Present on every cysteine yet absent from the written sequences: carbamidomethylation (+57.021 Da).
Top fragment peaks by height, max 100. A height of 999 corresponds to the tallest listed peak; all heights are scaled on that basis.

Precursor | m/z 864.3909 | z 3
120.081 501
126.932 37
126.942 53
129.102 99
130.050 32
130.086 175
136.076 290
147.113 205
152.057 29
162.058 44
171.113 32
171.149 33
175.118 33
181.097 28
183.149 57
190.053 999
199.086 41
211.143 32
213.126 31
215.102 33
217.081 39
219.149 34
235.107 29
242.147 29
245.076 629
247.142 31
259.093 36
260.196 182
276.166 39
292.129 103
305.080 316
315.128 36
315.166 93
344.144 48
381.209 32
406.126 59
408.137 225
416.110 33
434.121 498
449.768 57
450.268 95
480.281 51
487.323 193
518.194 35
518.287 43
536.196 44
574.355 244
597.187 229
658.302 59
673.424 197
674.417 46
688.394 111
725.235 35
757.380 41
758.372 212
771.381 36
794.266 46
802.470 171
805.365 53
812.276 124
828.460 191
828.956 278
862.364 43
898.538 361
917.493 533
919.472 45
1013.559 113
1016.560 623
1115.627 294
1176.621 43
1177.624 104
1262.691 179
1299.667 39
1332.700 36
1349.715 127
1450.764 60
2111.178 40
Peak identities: y1 147.113; y2 260.196; y4 487.323; y5 574.355; y6 673.424; y7 802.470; y8 917.493; y9 1016.560; y10 1115.627; y11 1262.691; y13 1450.764; b1 190.053; b2 305.080; b3 434.121; b4 597.187; b6 812.276; y1-H2O 129.102; y1-NH3 130.086; y12-NH3 1332.700; b3-H2O 416.110; b6-H2O 794.266; a1 162.058; a3 406.126; internal VD 215.102; internal DE-CO 217.081; internal FV-CO 219.149; internal SF 235.107; internal DE 245.076; internal FV 247.142; internal EE 259.093; internal YQ 292.129; internal SNI 315.166; internal VDE 344.144; internal DEY 408.137; internal DEYQ 536.196; immonium F 120.081; immonium Y 136.076
Best candidate: [Acetyl]-M[Oxidation]DEYQSAEETSFVVDEVSNIIK
Assignment confidence: fairly confident, 90%
Matched intensity: 73%
Bond coverage: 16 of 21
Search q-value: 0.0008
Stretches of unproven order: Q5-S6, A7-E9, T10-S11, N19-I20

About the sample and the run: Proteins were cut into peptides with trypsin. Fragmented using HCD.